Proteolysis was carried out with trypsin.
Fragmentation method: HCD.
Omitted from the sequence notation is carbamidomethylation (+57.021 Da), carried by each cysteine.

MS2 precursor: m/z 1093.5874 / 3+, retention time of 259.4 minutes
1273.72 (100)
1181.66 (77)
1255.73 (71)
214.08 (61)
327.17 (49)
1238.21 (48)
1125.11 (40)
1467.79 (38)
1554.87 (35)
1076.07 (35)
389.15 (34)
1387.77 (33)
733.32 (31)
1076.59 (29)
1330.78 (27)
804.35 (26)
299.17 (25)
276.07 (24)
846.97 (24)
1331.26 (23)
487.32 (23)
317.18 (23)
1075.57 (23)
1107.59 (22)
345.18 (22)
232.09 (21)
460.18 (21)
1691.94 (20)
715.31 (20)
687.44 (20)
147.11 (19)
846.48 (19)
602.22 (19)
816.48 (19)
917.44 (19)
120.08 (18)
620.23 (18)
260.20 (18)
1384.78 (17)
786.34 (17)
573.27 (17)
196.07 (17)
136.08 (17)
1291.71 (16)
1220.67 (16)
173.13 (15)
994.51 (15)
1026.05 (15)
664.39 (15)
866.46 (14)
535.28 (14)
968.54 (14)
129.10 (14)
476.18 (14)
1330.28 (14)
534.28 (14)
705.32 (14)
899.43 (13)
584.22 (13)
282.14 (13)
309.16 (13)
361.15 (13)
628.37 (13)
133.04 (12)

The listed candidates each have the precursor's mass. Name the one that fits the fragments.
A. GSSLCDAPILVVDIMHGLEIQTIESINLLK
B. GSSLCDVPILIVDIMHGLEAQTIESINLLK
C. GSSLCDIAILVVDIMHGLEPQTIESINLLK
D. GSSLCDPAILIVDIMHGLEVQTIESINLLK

C (GSSLCDIAILVVDIMHGLEPQTIESINLLK).

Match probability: 99%
Marked peaks:
y1-H2O	129.10
imm C(cam)	133.04
y1	147.11
b3-H2O	214.08
b3	232.09
y2	260.20
int. CD	276.07
a4	317.18
b4-H2O	327.17
b4	345.18
int. SLC	361.15
int. LCD	389.15
int. CDIA	460.18
int. SLCD	476.18
y4	487.32
b6-H2O	602.22
b6	620.23
y11^2	628.37
y6	687.44
b7-H2O	715.31
b7	733.32
b8-H2O	786.34
b8	804.35
y7	816.48
y15^2	846.48
b9-H2O	899.43
b9	917.44
y17^2	968.54
y18^2	1026.05
y19^2	1075.57
y19^2 isotope	1076.07
y20^2	1125.11
y21^2	1181.66
y22^2	1238.21
y11	1255.73
y23^2	1273.72
y24^2	1330.28
y24^2 isotope	1330.78
y12	1384.78
y25^2	1387.77
y26^2	1467.79
y14	1554.87
y15	1691.94